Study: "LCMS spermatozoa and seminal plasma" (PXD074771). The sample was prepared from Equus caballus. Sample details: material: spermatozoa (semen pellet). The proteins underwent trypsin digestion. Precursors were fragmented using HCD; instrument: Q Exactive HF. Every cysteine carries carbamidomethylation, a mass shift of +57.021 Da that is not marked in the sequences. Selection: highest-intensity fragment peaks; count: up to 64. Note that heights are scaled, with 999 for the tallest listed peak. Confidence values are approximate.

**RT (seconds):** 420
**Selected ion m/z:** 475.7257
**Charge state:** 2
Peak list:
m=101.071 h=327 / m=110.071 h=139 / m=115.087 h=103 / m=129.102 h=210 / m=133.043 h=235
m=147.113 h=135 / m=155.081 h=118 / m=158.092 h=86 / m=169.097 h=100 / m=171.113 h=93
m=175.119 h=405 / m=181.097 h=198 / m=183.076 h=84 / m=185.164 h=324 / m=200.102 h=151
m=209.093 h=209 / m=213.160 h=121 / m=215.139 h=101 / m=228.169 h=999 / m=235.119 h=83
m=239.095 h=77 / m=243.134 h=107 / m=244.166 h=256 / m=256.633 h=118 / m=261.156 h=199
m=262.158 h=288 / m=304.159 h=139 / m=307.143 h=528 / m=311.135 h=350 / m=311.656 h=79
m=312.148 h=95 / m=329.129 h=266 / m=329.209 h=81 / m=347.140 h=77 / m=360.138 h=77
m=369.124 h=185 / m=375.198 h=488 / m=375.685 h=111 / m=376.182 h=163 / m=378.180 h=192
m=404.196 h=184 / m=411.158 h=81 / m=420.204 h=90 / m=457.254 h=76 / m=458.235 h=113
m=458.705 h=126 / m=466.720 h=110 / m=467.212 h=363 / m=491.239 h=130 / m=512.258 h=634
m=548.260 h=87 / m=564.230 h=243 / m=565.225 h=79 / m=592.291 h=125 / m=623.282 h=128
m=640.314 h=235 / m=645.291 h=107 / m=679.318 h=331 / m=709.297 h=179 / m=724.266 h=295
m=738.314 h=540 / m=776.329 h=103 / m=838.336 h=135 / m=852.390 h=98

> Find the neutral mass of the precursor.
By the relation M = (m/z − 1.00728) × 2, M is 949.437 Da.

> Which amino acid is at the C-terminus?
R, arginine.

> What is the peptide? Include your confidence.
[Gln->pyro-Glu]-QAQQHAER (very high, 99%)

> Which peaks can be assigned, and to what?
Imm-Q 101.071, Imm-H 110.071, a2 155.081, y1-NH3 158.092, y1 175.119, b2 183.076, y4^2 256.633, y2 304.159, b3 311.135, y5-H2O^2 311.656, y5-NH3^2 312.148, y3 375.198, y6-H2O^2 375.685, y6-NH3^2 376.182, y7^2 420.204, precursor-H2O^2 466.720, precursor-NH3^2 467.212, y4 512.258, y5-NH3 623.282, y5 640.314, b7 776.329

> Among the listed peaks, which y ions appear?
y1, y2, y3, y4, y5 and y7.